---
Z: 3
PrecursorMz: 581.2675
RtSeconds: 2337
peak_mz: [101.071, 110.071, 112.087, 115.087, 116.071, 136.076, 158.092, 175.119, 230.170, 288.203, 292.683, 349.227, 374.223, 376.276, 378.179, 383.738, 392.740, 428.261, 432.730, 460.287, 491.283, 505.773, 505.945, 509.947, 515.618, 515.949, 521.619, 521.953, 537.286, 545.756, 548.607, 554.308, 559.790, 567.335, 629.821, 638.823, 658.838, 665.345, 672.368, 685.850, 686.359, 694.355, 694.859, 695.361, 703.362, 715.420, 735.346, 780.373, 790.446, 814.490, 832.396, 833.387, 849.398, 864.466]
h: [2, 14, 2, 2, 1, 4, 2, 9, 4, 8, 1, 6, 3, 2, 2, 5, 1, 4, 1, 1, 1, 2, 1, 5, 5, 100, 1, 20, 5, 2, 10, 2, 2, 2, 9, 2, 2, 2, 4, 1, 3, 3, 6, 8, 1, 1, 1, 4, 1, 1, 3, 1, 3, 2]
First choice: [+229.1629]-GSYQDS[+79.9663]LRAS[+79.9663]IR (very strong)
PTMs: a TMT 6/10/11-plex tag on the N-terminus, phosphorylation on S6 and phosphorylation on S10 | Formula: C64[13C]4H115N20[15N]O28P2 | Precursor error: +0.4 ppm | Intensity explained: 25% | Bonds covered: 6 of 11 | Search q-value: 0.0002 | Protein: Bile salt export pump (Abcb11, Q9QY30) | Location: 687-698 | Species: Mus musculus | Observed mass: 1740.781 Da
Peak identities:
101.071	immonium Q
112.087	immonium R-NH3
136.076	immonium Y
158.092	y1-NH3
175.119	y1
230.170	whole tag
288.203	y2
292.683	y5-H3PO4(2+)
349.227	y6-H3PO4(2+)
374.223	b2
428.261	y4-H3PO4
432.730	y7-H3PO4(2+)
537.286	b3
548.607	parent-H3PO4(3+)
559.790	b8-H3PO4(2+)
665.345	b4
735.346	b11-H3PO4(2+)
780.373	b5
849.398	b6-H3PO4

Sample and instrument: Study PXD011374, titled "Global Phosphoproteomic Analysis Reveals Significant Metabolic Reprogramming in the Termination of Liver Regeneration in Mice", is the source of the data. The sample originates from Mus musculus. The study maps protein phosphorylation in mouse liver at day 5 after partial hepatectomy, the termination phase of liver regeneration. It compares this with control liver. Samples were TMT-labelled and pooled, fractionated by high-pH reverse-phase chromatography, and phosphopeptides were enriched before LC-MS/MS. Liver lysed in 8 M urea, reduced, alkylated and trypsin-digested. Peptides TMT-labelled and pooled, fractionated by high-pH reverse-phase HPLC into 12 fractions, IMAC phosphopeptide enrichment, then LC-MS/MS on a Q Exactive Plus. Sample conditions: material: liver; extract: phosphopeptides (IMAC enrichment). The digestion used trypsin. Measured on Q Exactive Plus (HCD).